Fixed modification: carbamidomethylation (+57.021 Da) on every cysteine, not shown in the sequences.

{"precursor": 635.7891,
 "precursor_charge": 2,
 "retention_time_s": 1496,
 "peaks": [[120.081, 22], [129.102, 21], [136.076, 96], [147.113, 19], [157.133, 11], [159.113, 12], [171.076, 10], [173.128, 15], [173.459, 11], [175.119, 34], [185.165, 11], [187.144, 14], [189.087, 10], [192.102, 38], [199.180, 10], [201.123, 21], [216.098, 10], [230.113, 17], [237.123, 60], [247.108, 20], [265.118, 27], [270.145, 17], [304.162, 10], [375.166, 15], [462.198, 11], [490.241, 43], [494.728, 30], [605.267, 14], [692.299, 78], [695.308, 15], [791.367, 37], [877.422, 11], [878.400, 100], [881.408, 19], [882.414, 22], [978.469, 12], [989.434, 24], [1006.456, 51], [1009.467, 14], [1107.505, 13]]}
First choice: YTQSVSDWER (firm, 99%)
Formula: C55H79N15O20
Calculated mass: 1269.5626 Da
Explained intensity: 67%
Cleavages seen: 9 of 9
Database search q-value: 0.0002
Marked peaks:
y7: 878.400
imm(Y): 136.076
y5: 692.299
a2: 237.123
y8: 1006.456
y3: 490.241
y6: 791.367
y1: 175.119
y8-H2O++: 494.728
b2: 265.118
y8-NH3: 989.434
b2-H2O: 247.108
TQ internal: 230.113
b3-H2O: 375.166
y4: 605.267
y9: 1107.505
b4-H2O: 462.198
y2: 304.162
QS internal: 216.098

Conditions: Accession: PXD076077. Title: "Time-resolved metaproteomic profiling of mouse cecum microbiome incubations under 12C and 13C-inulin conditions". Enzyme: trypsin. Recorded with HCD fragmentation (instrument: Orbitrap Fusion).